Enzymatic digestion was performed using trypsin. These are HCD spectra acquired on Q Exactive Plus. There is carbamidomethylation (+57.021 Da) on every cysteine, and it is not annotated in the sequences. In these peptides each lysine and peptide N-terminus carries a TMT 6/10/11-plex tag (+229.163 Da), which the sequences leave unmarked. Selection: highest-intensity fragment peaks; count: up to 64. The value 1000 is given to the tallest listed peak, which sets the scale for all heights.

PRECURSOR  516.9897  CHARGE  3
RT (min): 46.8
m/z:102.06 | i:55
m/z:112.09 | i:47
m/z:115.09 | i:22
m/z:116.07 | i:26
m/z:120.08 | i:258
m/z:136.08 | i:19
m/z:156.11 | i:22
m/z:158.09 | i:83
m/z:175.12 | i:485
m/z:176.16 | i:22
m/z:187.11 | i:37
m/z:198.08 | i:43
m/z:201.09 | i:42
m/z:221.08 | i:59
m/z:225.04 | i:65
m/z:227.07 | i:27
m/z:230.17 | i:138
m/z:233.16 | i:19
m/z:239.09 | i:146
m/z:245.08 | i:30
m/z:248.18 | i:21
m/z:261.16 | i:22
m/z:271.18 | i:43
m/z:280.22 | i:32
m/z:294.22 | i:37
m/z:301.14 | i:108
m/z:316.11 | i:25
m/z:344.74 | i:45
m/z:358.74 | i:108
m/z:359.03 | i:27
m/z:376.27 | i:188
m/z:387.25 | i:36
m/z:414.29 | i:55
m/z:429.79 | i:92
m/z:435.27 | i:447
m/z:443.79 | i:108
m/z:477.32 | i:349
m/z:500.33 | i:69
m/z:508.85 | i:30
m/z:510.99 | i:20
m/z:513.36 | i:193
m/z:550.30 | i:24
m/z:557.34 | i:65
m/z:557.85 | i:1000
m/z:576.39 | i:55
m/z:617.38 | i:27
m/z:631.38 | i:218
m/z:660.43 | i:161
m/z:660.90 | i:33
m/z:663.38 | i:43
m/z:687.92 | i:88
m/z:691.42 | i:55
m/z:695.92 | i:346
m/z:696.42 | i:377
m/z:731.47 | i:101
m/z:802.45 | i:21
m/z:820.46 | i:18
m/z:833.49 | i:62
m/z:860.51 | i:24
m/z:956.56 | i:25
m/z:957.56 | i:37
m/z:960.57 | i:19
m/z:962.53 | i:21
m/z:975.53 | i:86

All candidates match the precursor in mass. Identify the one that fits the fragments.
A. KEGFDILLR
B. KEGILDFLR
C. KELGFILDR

KEGILDFLR, candidate B.

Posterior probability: 0.99
Ion assignments: 557.85 = b6++, 175.12 = y1, 435.27 = y3, 120.08 = imm(F), 631.38 = b7++, 230.17 = tag ion, 358.74 = b2++, 443.79 = b4++, 687.92 = b8++, 158.09 = y1-NH3, 500.33 = b5++, 833.49 = y7, 102.06 = imm(E), 112.09 = imm(R-NH3), 663.38 = y5, 271.18 = y2-NH3, 294.22 = b1++, 387.25 = b3++, 550.30 = y4, 261.16 = internal FL, 962.53 = y8, 510.99 = precursor-H2O+++, 233.16 = internal FL-CO